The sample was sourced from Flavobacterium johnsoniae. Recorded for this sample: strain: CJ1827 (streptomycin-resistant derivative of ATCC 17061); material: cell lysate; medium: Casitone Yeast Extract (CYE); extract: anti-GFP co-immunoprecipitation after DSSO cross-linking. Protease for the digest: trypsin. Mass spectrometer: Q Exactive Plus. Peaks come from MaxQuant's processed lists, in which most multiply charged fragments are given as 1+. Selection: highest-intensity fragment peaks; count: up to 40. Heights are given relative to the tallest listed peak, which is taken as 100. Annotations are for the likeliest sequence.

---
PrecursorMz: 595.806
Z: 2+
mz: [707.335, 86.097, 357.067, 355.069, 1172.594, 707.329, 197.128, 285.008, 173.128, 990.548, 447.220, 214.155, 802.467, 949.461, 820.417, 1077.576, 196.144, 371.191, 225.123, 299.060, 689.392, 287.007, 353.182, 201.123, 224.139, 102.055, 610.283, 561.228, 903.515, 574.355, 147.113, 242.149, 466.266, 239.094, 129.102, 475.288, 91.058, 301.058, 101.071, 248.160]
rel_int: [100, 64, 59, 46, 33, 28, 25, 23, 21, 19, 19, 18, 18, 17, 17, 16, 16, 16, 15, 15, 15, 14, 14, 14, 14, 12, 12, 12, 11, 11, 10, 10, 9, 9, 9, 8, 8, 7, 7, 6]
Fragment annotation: 147.113 y1 +K, 447.220 y4 +GQD, 610.283 y5 +Y, 707.335 y6 +P, 820.417 y7 +L, 949.461 y8 +E, 242.149 b2 +QL, 371.191 b3 +E, 129.102 y1-H2O, 224.139 b2-H2O, 225.123 b2-NH3, 353.182 b3-H2O, 466.266 b4-H2O, 101.071 a1, 214.155 a2, 561.228 internal PYGQD, 86.097 Imm-L/I, 102.055 Imm-E
Leading candidate: QLELPYGQDK (confidence 0.99)
Theoretical neutral mass: 1189.5979 Da
Explained intensity: 47%
Bonds covered: 6 of 9
Neutral mass: 1189.597 Da
Stretches of unproven order: Q1-L2, G7-D9